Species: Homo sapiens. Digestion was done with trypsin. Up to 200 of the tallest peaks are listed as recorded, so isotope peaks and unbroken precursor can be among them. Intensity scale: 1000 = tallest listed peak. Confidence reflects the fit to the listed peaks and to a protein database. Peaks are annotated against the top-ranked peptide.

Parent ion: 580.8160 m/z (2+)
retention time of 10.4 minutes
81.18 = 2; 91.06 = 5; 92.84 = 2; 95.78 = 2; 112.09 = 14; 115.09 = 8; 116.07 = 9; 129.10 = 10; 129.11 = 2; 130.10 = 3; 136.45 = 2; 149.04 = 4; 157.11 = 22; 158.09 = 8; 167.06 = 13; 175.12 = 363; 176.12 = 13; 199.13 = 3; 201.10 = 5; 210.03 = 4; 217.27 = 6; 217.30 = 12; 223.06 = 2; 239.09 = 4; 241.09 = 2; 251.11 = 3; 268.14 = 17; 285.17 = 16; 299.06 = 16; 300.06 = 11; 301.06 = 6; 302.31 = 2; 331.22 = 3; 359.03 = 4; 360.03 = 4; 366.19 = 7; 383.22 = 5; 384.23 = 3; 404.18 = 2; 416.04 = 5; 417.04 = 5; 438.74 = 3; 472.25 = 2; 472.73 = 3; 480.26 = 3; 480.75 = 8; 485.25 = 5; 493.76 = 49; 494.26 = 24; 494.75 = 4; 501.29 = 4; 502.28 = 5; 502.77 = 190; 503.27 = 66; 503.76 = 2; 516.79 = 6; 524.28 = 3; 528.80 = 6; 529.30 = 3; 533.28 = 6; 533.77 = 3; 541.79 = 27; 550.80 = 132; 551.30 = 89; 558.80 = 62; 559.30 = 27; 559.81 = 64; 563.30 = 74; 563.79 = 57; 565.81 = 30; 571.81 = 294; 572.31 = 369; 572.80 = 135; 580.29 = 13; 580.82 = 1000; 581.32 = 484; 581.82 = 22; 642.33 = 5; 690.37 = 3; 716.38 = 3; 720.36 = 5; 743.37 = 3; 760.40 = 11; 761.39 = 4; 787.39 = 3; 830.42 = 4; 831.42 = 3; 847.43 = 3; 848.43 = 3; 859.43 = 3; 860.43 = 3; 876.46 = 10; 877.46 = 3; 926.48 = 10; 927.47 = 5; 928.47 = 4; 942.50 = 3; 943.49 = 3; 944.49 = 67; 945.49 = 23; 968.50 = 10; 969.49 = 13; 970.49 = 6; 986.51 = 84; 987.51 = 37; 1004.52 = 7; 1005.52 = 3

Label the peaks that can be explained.
112.09	imm R-NH3
129.11	imm R
157.11	y1-H2O
158.09	y1-NH3
175.12	y1
176.12	y1 iso1
268.14	b2-NH3
285.17	b2
331.22	y2
384.23	b3
438.74	y8++
485.25	b9-NH3++
493.76	b9++
494.26	b9++ iso1
501.29	y4-H2O
502.28	y4-NH3
516.79	y9++
571.81	p-H2O++
572.31	p-NH3++
572.80	p-NH3++ iso1
580.82	p++
581.32	p++ iso1
581.82	p++ iso2
642.33	b6
743.37	b7
830.42	b8
831.42	b8 iso1
859.43	y8-NH3
860.43	y8-NH3 iso1
876.46	y8
968.50	b9-H2O
969.49	b9-NH3
970.49	b9-NH3 iso1
986.51	b9
987.51	b9 iso1

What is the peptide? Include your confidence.
1. QRVSGNTSRR (prob. 95%)

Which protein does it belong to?
Heterogeneous nuclear ribonucleoproteins C1/C2 (HNRNPC, P07910), residues 159 to 168.

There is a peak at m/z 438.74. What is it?
The peak at m/z 438.74 is y8++: the last 8 residues (VSGNTSRR), charge 2+.